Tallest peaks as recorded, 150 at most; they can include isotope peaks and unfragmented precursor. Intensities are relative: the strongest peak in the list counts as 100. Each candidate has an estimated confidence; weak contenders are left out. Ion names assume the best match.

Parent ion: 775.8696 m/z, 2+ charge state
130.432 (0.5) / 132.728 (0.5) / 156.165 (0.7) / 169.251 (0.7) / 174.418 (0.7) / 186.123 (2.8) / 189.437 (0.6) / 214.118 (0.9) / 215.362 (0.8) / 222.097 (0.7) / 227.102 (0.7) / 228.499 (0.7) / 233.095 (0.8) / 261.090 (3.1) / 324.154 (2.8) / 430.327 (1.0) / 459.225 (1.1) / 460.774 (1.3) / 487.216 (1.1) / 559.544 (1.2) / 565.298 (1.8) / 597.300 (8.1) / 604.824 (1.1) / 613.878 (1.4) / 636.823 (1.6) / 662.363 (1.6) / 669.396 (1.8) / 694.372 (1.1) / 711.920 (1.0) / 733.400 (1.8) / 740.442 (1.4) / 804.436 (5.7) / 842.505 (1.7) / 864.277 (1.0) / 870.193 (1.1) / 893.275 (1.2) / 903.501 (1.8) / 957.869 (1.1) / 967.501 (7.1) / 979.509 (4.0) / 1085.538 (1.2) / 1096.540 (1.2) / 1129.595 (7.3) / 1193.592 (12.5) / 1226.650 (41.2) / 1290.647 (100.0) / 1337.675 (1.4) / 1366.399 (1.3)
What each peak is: 662.363: y5 | 733.400: y6 | 804.436: y7 | 967.501: y8 | 1096.540: y9 | 1193.592: y10 | 597.300: y10 2+ | 1290.647: y11 | 261.090: b2 | 740.442: y7-CH4SO | 903.501: y8-CH4SO | 1129.595: y10-CH4SO | 565.298: y10-CH4SO 2+ | 1226.650: y11-CH4SO | 636.823: y11-H2O 2+ | 233.095: a2 | 227.102: internal PE | 324.154: internal PPE | 487.216: internal PPEY
Candidate: EMPPEYAAVM(+15.99)IQR 99%
Chemical formula: C67H107N17O21S2; Calculated monoisotopic mass: 1549.7269 Da; Error: -1.4 ppm; Bonds covered: 7 of 12; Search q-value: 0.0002; Neutral mass: 1549.725 Da

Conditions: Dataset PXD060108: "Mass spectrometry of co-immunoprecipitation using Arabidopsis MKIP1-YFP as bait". Taxon: Arabidopsis thaliana. Experimental condition: strain: Col-0; extract: anti-YFP co-immunoprecipitate. Proteolysis was carried out with trypsin. Instrument for these spectra: Q Exactive. The peak lists were processed by MaxQuant, which moves fragments of known charge to their 1+ m/z.